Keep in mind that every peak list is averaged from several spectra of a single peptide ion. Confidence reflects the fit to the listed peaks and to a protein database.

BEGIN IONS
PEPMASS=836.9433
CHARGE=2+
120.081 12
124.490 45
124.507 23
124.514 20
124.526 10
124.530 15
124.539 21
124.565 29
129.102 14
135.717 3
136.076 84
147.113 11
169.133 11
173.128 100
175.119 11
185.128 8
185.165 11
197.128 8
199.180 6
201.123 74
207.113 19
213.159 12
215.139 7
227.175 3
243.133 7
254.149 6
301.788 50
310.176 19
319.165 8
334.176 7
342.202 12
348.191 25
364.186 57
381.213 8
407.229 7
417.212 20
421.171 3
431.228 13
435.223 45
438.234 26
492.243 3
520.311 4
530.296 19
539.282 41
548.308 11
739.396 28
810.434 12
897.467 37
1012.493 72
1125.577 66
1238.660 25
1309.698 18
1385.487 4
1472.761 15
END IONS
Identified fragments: 129.102 is y1-H2O; 136.076 is immonium Y; 147.113 is y1; 173.128 is a2; 185.128 is internal-AL; 197.128 is internal-IT-H2O; 199.180 is internal-LL-CO; 201.123 is b2; 215.139 is internal-IT; 227.175 is internal-LL; 310.176 is y2; 334.176 is internal-VYA; 342.202 is internal-LLD; 348.191 is internal-YAL; 364.186 is b3; 381.213 is y3; 407.229 is a4; 417.212 is b4-H2O; 435.223 is b4; 438.234 is y4; 520.311 is a5; 530.296 is b5-H2O; 539.282 is y5; 548.308 is b5; 739.396 is y7; 810.434 is y8; 897.467 is y9; 1012.493 is y10; 1125.577 is y11; 1238.660 is y12; 1309.698 is y13; 1472.761 is y14
Likeliest peptide: TVYALLDSASITGAYK
Match probability: 0.99
Modifications: none | Elemental formula: C76H121N17O25 | Calculated mass: 1671.8720 Da | Explained intensity: 73% | Cleavages seen: 13 of 15 | Order not shown by the fragments: T1-V2, S10-I11

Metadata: The sample was prepared from Escherichia coli. MS/MS fragmentation: HCD.